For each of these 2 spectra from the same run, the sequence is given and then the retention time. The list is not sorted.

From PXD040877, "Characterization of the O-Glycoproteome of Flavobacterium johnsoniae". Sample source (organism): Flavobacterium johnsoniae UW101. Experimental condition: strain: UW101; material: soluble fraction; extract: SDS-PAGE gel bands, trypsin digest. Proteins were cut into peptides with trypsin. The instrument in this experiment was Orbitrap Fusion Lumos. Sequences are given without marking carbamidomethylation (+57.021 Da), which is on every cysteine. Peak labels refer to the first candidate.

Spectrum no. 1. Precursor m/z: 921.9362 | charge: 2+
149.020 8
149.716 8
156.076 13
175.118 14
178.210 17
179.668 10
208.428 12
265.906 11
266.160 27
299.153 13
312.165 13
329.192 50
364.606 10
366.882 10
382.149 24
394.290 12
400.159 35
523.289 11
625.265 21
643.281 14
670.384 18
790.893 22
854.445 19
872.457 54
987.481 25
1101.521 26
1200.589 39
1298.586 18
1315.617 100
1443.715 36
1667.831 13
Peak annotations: 175.118 is y(1) +R; 329.192 is y(3) +GP; 670.384 is y(6) +VIE; 872.457 is y(7) +W(ox); 987.481 is y(8) +D; 1101.521 is y(9) +N; 1200.589 is y(10) +V; 1315.617 is y(11) +D; 1443.715 is y(12) +K; 790.893 is y(13)(2+) +H; 400.159 is b(3) +FDH; 643.281 is b(5) +KD; 312.165 is y(3)-NH3; 854.445 is y(7)-H2O; 1298.586 is y(11)-NH3; 382.149 is b(3)-H2O; 625.265 is b(5)-H2O; 266.160 is int. HK
Peptide candidates:
#1 FDHKDVNDW(ox)VIEGPR (confidence 0.90)
Retention time: 27.4 min

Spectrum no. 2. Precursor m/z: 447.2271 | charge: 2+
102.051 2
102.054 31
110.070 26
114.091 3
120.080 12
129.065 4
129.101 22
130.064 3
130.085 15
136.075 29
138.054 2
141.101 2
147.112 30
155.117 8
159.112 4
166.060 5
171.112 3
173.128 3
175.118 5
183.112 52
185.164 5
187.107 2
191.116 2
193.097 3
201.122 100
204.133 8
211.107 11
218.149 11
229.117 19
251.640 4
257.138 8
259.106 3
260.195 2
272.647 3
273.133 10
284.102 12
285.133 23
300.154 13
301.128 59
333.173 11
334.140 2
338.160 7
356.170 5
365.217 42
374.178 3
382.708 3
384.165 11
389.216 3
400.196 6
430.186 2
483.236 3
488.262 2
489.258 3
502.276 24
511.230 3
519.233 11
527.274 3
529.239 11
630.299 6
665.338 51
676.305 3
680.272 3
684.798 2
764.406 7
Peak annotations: 147.112 is y(1) +K; 218.149 is y(2) +A; 365.217 is y(3) +F; 502.276 is y(4) +H; 251.640 is y(4)(2+); 665.338 is y(5) +Y; 333.173 is y(5)(2+); 764.406 is y(6) +V; 382.708 is y(6)(2+); 229.117 is b(2) +(ac)-SV; 529.239 is b(4) +YH; 676.305 is b(5) +F; 374.178 is b(6)(2+) +A; 129.101 is y(1)-H2O; 130.085 is y(1)-NH3; 211.107 is b(2)-H2O; 511.230 is b(4)-H2O; 102.054 is a(1); 201.122 is a(2); 257.138 is int. HF-CO; 273.133 is int. YH-CO; 285.133 is int. HF; 301.128 is int. YH; 356.170 is int. HFA; 400.196 is int. VYH; 519.233 is int. YHFA; 110.070 is immonium H; 120.080 is immonium F; 136.075 is immonium Y
Peptide candidates:
#1 (ac)-SVYHFAK (confidence 0.85)
#2 other (confidence 0.15)
Retention time: 24.7 min